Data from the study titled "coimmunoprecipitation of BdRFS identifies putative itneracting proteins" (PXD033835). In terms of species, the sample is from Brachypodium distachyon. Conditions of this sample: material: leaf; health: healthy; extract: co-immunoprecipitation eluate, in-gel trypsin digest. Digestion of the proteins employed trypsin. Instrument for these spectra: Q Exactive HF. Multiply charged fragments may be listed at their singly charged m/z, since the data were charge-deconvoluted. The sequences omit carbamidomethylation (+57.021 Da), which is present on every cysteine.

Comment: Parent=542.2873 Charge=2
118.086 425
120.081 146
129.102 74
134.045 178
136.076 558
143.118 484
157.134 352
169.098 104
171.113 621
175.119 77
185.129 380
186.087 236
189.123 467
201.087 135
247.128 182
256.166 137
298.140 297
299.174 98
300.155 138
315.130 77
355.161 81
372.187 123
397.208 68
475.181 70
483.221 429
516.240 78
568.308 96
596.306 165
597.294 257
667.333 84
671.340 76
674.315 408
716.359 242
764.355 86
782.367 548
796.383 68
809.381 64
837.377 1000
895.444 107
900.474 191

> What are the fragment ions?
[(118.086, "y1+"), (143.118, "a2+"), (171.113, "b2+"), (189.123, "y2+"), (298.140, "int AEP"), (300.155, "b3+"), (315.130, "int EGQ"), (355.161, "int PAEG"), (397.208, "b4+"), (483.221, "int PAEGQ"), (596.306, "int PAEGQL"), (764.355, "b8-H2O+"), (782.367, "b8+"), (895.444, "b9+")]

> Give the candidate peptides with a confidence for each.
VAEPAEGQLAV - 99%